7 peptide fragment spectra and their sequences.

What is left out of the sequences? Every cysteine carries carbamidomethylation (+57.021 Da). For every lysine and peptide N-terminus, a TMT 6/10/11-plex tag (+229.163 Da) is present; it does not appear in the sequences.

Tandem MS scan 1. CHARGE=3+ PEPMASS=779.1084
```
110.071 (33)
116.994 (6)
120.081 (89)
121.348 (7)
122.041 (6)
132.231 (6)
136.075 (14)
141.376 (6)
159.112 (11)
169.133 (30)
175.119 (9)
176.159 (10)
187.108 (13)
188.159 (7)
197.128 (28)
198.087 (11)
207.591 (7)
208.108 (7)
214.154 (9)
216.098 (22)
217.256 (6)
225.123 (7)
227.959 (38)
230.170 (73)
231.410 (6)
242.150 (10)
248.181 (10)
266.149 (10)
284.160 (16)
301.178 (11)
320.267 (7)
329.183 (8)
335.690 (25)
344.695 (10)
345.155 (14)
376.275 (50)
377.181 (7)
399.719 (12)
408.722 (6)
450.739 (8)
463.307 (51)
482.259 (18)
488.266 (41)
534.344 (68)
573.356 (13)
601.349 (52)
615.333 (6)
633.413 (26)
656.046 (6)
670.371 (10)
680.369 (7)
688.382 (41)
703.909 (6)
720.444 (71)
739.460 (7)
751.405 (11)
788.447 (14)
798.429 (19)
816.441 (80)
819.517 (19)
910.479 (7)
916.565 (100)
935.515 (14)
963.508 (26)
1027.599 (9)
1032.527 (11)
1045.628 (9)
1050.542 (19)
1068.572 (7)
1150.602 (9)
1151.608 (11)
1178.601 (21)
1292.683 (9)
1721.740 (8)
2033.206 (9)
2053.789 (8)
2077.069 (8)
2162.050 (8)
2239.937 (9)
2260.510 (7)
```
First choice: GSNLSQFSQLQPVSVASK (confident, 99%)
Mods: only the fixed ones
Intensity explained: 72%
Bond coverage: 14 of 17
Protein match: LP06937p (Dmel\CG7702, Q9VE49)
Residues whose order the peaks leave open: G1-N3, L10-Q11
What each peak is: 916.565 [y7]; 120.081 [Imm-F]; 816.441 [b6]; 230.170 [tag ion]; 720.444 [y5]; 534.344 [y3]; 601.349 [b4]; 463.307 [y2]; 376.275 [y1]; 488.266 [b3]; 688.382 [b5]; 169.133 [int. PV-CO]; 197.128 [int. PV]; 963.508 [b7]; 633.413 [y4]; 216.098 [int. SQ]; 1178.601 [b9]; 798.429 [b6-H2O]; 1050.542 [b8]; 819.517 [y6]; 284.160 [int. PVS]; 788.447 [a6]; 935.515 [a7]; 187.108 [int. VS]; 573.356 [a4]; 1032.527 [b8-H2O]; 198.087 [int. SQ-H2O]; 1151.608 [a9 isotope]; 159.112 [int. VS-CO]; 242.150 [int. QL]; 266.149 [int. PVS-H2O]; 670.371 [b5-H2O]; 214.154 [int. QL-CO]; 1150.602 [a9]; 1027.599 [y8-NH3]; 329.183 [int. LSQ]

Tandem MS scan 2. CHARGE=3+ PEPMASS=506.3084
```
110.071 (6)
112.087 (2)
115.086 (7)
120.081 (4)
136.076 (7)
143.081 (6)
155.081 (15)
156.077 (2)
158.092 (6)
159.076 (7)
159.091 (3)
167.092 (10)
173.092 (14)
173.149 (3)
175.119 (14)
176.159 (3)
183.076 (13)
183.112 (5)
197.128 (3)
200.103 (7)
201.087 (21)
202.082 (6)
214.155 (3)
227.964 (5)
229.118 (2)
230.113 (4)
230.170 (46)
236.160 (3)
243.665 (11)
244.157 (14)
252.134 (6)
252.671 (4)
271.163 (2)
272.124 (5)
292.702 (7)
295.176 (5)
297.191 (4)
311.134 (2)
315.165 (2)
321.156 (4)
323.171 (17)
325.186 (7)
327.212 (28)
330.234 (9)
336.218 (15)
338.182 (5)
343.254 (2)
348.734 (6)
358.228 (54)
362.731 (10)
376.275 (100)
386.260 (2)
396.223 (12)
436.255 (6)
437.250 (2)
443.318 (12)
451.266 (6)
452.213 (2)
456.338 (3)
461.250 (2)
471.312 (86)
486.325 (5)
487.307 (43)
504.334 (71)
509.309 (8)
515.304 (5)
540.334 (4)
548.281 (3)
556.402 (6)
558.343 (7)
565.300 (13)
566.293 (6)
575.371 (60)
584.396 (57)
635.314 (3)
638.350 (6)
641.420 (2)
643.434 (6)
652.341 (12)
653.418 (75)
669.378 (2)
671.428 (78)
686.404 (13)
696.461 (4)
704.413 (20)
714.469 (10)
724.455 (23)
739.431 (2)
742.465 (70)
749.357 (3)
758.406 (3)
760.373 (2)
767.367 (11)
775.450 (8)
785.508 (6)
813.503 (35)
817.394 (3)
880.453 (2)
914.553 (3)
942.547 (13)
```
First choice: QLLSAAEAQK (confident, 99%)
Mods: only the fixed ones
Intensity explained: 73%
Bond coverage: 9 of 9
Protein match: Tiggrin (Tig, Q9VMD9)
Residues whose order the peaks leave open: none
What each peak is: 376.275 [y1]; 471.312 [b2]; 671.428 [b4]; 653.418 [b4-H2O]; 504.334 [y2]; 742.465 [b5]; 575.371 [y3]; 584.396 [b3]; 358.228 [b1]; 230.170 [tag ion]; 487.307 [y2-NH3]; 813.503 [b6]; 724.455 [b5-H2O]; 201.087 [int. AE]; 704.413 [y4]; 173.092 [int. AE-CO]; 244.157 [y2-NH3++]; 686.404 [y4-H2O]; 183.076 [int. AE-H2O]; 942.547 [b7]; 443.318 [a2]; 714.469 [a5]; 330.234 [a1]; 775.450 [y5]; 159.076 [int. SA]; 115.086 [int. AA-CO]; 558.343 [y3-NH3]; 200.103 [int. AQ]; 143.081 [int. AA]; 785.508 [a6]; 556.402 [a3]; 643.434 [a4]; 272.124 [int. AAE]; 486.325 [y2-H2O]; 252.671 [y2++]; 230.113 [int. SAA]; 914.553 [a7]

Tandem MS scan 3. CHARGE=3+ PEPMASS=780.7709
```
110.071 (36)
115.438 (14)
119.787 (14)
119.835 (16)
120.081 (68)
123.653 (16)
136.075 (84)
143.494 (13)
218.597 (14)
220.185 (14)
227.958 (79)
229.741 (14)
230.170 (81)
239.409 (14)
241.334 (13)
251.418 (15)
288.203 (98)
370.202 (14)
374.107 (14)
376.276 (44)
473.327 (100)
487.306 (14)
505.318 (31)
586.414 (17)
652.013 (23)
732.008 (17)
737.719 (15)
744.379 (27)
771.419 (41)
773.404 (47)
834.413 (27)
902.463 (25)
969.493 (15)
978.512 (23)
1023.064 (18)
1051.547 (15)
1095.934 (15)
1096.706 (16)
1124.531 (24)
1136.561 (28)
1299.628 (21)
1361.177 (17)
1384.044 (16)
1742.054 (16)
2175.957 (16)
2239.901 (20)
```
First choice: IQQGDMYAYLQTLLPK (fairly confident, 90%)
Mods: only the fixed ones
Intensity explained: 33%
Bond coverage: 7 of 15
Residues whose order the peaks leave open: I1-D5, Y7-A8, L10-L13
What each peak is: 473.327 [y2]; 136.075 [Imm-Y]; 230.170 [tag ion]; 376.276 [y1]; 771.419 [b5]; 1136.561 [b8]; 902.463 [b6]; 1299.628 [b9]; 586.414 [y3]

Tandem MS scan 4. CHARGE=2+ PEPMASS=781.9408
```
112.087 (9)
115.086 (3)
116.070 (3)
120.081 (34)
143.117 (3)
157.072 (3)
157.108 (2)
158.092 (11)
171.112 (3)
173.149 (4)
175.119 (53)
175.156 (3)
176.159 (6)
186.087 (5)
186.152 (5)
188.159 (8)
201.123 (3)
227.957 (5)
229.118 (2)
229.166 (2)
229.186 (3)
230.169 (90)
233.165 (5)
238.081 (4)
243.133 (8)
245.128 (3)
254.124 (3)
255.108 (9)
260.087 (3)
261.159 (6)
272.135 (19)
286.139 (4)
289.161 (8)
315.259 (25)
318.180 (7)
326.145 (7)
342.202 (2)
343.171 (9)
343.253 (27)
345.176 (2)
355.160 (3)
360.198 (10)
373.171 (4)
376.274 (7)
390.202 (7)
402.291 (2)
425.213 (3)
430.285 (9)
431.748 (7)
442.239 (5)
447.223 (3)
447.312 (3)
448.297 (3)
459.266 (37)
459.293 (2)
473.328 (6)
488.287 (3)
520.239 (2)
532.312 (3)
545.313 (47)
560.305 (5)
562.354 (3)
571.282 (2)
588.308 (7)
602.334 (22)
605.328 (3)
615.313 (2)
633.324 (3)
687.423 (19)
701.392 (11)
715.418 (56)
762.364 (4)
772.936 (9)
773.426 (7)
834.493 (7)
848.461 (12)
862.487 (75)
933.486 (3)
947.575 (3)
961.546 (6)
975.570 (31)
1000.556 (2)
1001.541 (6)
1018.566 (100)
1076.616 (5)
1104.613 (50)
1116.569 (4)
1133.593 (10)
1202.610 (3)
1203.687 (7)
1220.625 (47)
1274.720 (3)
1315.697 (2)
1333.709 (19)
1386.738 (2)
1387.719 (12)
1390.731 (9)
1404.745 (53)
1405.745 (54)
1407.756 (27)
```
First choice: LSDGLFLEVANR (confident, 99%)
Mods: only the fixed ones
Intensity explained: 75%
Bond coverage: 11 of 11
Protein match: Isocitrate dehydrogenase (NAD(+)) 3 non-catalytic subunit gamma, isoform A (Idh3g, Q8MT18)
Residues whose order the peaks leave open: none
What each peak is: 1018.566 [y9]; 230.169 [tag ion]; 862.487 [b6]; 715.418 [b5]; 175.119 [y1]; 1104.613 [b8]; 545.313 [b3]; 1220.625 [y11]; 459.266 [y4]; 120.081 [Imm-F]; 975.570 [b7]; 343.253 [b1]; 315.259 [a1]; 602.334 [b4]; 687.423 [a5]; 272.135 [y2-NH3]; 848.461 [y7]; 158.092 [y1-NH3]; 701.392 [y6]; 1133.593 [y10]; 360.198 [y3]; 112.087 [Imm-R-NH3]; 343.171 [y3-NH3]; 430.285 [b2]; 772.936 [precursor-H2O++]; 289.161 [y2]; 243.133 [int. LE]; 773.426 [precursor-NH3++]; 834.493 [a6]; 390.202 [int. FLE]; 1203.687 [b9]; 318.180 [int. GLF]; 588.308 [y5]; 1001.541 [y9-NH3]; 261.159 [int. LF]; 961.546 [y8]; 1076.616 [a8]; 233.165 [int. LF-CO]; 442.239 [y4-NH3]; 186.087 [int. AN]; 286.139 [int. DGL]; 1116.569 [y10-NH3]; 373.171 [int. SDGL]; 1274.720 [b10]; 947.575 [a7]; 260.087 [int. SDG]; 1202.610 [y11-H2O]; 201.123 [int. EV-CO]; 171.112 [int. GL]; 143.117 [int. GL-CO]; 402.291 [a2]; 571.282 [y5-NH3]; 157.108 [y1-H2O]; 1000.556 [y9-H2O]; 229.118 [int. EV]; 342.202 [int. LEV]

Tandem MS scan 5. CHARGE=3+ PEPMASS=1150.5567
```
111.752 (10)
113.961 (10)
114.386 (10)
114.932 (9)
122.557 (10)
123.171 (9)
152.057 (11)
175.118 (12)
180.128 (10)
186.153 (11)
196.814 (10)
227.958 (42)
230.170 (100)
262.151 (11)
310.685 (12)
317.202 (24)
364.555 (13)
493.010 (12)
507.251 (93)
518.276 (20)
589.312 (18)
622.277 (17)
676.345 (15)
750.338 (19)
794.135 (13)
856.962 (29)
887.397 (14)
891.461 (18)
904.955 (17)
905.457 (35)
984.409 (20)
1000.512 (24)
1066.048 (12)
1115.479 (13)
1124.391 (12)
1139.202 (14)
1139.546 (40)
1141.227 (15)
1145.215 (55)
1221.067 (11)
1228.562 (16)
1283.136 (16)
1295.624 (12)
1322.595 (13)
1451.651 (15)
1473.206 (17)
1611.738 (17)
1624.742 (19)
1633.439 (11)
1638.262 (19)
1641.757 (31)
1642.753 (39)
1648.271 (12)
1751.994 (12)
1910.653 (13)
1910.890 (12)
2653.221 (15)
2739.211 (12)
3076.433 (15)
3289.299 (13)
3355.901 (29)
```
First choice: SSNASSSQSQEEKPTSQLNNHQDASSSR (confident, 99%)
Mods: only the fixed ones
Intensity explained: 48%
Bond coverage: 15 of 27
Protein match: CIN85 and CD2AP related, isoform J (cindr, A0A0B4KI34)
Residues whose order the peaks leave open: S2-N3, S6-E11, P14-Q17, A24-S26
What each peak is: 230.170 [tag ion]; 507.251 [y5]; 1642.753 [y15 isotope]; 905.457 [b13++ isotope]; 1641.757 [y15]; 317.202 [b1]; 518.276 [b3]; 984.409 [y9-NH3]; 1638.262 [b27++]; 1624.742 [y15-NH3]; 750.338 [y7]; 589.312 [b4]; 904.955 [b13++]; 622.277 [y6]; 1228.562 [y11]; 676.345 [b5]; 1451.651 [b12]; 887.397 [y8]; 1115.479 [y10]; 1322.595 [b11]; 175.118 [y1]; 262.151 [y2]

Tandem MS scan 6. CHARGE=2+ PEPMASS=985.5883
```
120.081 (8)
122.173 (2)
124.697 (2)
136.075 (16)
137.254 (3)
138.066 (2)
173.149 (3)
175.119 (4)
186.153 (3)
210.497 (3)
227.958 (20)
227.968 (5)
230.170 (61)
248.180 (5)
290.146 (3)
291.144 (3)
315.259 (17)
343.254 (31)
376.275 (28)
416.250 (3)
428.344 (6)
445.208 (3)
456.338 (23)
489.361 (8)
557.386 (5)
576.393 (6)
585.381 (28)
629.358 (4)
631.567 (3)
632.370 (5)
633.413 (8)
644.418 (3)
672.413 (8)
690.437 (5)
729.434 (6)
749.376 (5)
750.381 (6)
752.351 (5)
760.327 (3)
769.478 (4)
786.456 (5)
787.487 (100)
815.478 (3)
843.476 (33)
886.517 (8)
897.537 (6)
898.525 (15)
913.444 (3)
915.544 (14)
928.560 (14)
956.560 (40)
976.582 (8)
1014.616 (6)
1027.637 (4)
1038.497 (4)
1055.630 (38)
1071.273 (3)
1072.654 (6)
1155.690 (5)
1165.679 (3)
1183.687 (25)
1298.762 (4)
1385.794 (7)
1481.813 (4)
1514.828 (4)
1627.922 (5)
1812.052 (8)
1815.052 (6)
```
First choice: LLESGGGLVQPGGSLK (confident, 99%)
Mods: only the fixed ones
Intensity explained: 79%
Bond coverage: 15 of 15
Residues whose order the peaks leave open: none
What each peak is: 787.487 [y6]; 230.170 [tag ion]; 956.560 [b8]; 1055.630 [b9]; 843.476 [b7]; 343.254 [b1]; 376.275 [y1]; 585.381 [b3]; 1183.687 [b10]; 456.338 [b2]; 315.259 [a1]; 898.525 [y7-NH3]; 915.544 [y7]; 928.560 [a8]; 489.361 [y2]; 633.413 [y4]; 672.413 [b4]; 976.582 [precursor-H2O++]; 1385.794 [y13]; 1014.616 [y8]; 428.344 [a2]; 576.393 [y3]; 897.537 [y7-H2O]; 729.434 [b5]; 786.456 [b6]; 1627.922 [y15]; 557.386 [a3]; 690.437 [y5]; 1155.690 [a10]; 1027.637 [a9]; 1298.762 [y12]; 1514.828 [y14]; 769.478 [y6-H2O]; 1481.813 [b14]; 644.418 [a4]; 1165.679 [b10-H2O]; 815.478 [a7]

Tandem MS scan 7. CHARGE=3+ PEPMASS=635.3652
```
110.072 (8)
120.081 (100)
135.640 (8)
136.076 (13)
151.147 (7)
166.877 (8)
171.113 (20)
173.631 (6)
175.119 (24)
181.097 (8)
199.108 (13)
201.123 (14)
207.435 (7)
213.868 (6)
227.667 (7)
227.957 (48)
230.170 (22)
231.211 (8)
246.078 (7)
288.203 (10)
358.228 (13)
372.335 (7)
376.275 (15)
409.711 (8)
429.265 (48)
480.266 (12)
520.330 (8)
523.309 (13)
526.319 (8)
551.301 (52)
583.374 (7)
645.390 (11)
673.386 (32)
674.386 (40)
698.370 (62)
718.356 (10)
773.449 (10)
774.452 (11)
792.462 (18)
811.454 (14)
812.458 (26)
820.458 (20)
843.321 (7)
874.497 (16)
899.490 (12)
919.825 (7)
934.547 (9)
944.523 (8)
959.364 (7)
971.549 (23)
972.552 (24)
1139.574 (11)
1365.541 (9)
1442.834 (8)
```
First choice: QAPFFLPTVSGLELR (confident, 99%)
Mods: only the fixed ones
Intensity explained: 45%
Bond coverage: 11 of 14
Residues whose order the peaks leave open: S10-E13
What each peak is: 120.081 [Imm-F]; 429.265 [b2]; 674.386 [y6]; 673.386 [b4]; 972.552 [y9 isotope]; 175.119 [y1]; 971.549 [y9]; 230.170 [tag ion]; 820.458 [b5]; 792.462 [a5]; 874.497 [y8]; 358.228 [b1]; 645.390 [a4]; 773.449 [y7]; 288.203 [y2]; 526.319 [b3]

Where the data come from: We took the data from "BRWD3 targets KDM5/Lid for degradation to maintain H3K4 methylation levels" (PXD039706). The sample derives from Drosophila melanogaster. The sample: material: embryos; time: 18-24 h after egg laying; extract: anti-HA immunoprecipitation; mixed conditions: BRWD3-HA IP and Oregon-R control IP, 3 replicates each. Proteins were digested with trypsin. Spectra were acquired by HCD fragmentation; the instrument was Orbitrap Fusion.